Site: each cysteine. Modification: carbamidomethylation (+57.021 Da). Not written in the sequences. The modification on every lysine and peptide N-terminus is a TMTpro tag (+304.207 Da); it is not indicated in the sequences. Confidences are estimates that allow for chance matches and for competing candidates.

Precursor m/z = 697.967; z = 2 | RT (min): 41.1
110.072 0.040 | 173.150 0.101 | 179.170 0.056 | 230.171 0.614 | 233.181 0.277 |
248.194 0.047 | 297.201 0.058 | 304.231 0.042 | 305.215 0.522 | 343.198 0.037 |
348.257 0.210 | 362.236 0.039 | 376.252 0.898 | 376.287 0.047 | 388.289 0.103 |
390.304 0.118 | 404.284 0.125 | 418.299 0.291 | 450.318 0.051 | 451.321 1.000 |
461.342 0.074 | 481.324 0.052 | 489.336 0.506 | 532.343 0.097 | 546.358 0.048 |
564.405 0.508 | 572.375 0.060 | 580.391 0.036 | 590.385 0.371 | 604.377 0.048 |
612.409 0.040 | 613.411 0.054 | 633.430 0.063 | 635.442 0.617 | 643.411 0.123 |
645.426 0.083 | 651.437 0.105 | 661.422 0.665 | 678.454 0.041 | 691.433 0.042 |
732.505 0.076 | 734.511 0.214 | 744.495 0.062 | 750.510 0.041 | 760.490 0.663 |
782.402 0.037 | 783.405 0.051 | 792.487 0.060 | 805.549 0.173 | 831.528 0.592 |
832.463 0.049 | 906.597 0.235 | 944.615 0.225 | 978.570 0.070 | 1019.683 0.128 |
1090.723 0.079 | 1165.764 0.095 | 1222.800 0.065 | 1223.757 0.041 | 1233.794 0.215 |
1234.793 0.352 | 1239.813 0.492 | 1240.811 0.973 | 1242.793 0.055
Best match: AITAVALK - tentative; alternatively ALTAVALK - tentative
These differ only by I and L, which have the same mass.
Fragment matches (first sequence):
110.072 0.040 [?] | 173.150 0.101 [?] | 179.170 0.056 [?] | 230.171 0.614 [?] | 233.181 0.277 [?] |
248.194 0.047 [?] | 297.201 0.058 [?] | 304.231 0.042 [?] | 305.215 0.522 [intact tag] | 343.198 0.037 [TAVA internal] |
348.257 0.210 [a1] | 362.236 0.039 [?] | 376.252 0.898 [b1] | 376.287 0.047 [?] | 388.289 0.103 [?] |
390.304 0.118 [?] | 404.284 0.125 [?] | 418.299 0.291 [?] | 450.318 0.051 [?] | 451.321 1.000 [y1] |
461.342 0.074 [a2] | 481.324 0.052 [?] | 489.336 0.506 [b2] | 532.343 0.097 [?] | 546.358 0.048 [?] |
564.405 0.508 [y2] | 572.375 0.060 [b3-18] | 580.391 0.036 [?] | 590.385 0.371 [b3] | 604.377 0.048 [?] |
612.409 0.040 [?] | 613.411 0.054 [?] | 633.430 0.063 [a4] | 635.442 0.617 [y3] | 643.411 0.123 [b4-18] |
645.426 0.083 [?] | 651.437 0.105 [?] | 661.422 0.665 [b4] | 678.454 0.041 [?] | 691.433 0.042 [?] |
732.505 0.076 [?] | 734.511 0.214 [y4] | 744.495 0.062 [?] | 750.510 0.041 [?] | 760.490 0.663 [b5] |
782.402 0.037 [?] | 783.405 0.051 [?] | 792.487 0.060 [?] | 805.549 0.173 [y5] | 831.528 0.592 [b6] |
832.463 0.049 [?] | 906.597 0.235 [y6] | 944.615 0.225 [b7] | 978.570 0.070 [?] | 1019.683 0.128 [y7] |
1090.723 0.079 [?] | 1165.764 0.095 [?] | 1222.800 0.065 [?] | 1223.757 0.041 [?] | 1233.794 0.215 [?] |
1234.793 0.352 [?] | 1239.813 0.492 [?] | 1240.811 0.973 [?] | 1242.793 0.055 [?]

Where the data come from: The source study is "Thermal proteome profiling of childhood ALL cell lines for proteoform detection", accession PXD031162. In terms of species, the sample is from Homo sapiens. Thermal proteome profiling of 20 childhood B cell precursor acute lymphoblastic leukemia cell lines was used to detect functional proteoform groups from peptide melting curves and to link proteoform thermal stability to drug sensitivity. Each TMTpro 16-plex set combines eight heating temperatures (41–63 °C) of two cell lines and was deeply fractionated by HiRIEF before LC-MS/MS. Sample details: material: cells; health: childhood B cell precursor acute lymphoblastic leukemia; extract: soluble protein after heat treatment; fraction: 56. Proteins were cut into peptides with trypsin. MS instrument: Q Exactive HF | fragmentation: HCD.